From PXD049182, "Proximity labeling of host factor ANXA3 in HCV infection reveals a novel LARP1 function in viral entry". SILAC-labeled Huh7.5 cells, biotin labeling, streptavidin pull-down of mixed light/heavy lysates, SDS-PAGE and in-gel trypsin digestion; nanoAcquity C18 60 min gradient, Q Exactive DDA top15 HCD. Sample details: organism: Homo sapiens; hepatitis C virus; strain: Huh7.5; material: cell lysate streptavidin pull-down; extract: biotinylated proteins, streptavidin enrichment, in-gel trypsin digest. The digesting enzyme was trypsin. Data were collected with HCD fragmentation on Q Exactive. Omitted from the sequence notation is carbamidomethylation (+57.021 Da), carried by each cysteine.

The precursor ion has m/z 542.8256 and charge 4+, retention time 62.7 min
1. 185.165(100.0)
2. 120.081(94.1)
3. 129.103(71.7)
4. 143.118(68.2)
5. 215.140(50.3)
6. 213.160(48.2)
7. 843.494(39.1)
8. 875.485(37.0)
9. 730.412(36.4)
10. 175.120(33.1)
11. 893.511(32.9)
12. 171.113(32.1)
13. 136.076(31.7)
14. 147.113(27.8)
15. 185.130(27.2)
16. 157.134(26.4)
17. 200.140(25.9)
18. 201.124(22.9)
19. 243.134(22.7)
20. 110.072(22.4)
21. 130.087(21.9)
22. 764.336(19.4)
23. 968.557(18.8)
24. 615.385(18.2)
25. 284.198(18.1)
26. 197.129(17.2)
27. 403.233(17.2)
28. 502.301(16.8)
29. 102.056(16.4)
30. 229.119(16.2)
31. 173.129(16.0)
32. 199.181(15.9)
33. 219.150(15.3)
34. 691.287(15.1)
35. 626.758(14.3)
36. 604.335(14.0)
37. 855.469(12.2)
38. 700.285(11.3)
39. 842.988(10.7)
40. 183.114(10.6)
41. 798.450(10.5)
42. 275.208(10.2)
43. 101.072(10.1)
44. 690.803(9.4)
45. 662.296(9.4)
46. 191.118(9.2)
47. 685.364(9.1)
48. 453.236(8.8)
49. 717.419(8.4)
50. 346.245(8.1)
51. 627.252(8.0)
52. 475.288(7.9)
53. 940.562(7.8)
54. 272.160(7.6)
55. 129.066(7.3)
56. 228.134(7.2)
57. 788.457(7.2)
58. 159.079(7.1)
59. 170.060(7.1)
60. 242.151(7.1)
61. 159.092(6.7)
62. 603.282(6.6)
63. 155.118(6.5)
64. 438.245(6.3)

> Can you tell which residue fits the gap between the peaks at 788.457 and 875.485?
A residue mass of 87.032, that of serine (S), matches the observed gap of 87.028.

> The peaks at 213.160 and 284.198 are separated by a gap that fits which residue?
The residue mass of alanine (A) is 71.037, which matches the gap of 71.038.

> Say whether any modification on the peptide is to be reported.
No, none.

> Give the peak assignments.
147.113,y1 +K
275.208,y2 +K
346.245,y3 +A
475.288,y4 +E
604.335,y5 +E
717.419,y6 +L
788.457,y7 +A
875.485,y8 +S
438.245,y8^2+
842.988,y15^2+
893.511,y16^2+ +T
213.160,b2 +VL
284.198,b3 +A
129.103,y1-18
130.087,y1-17
185.165,a2
272.160,int AVT
102.056,imm(E)

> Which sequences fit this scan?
{"VLAVTAIRENLISALEEAKK": "99%"}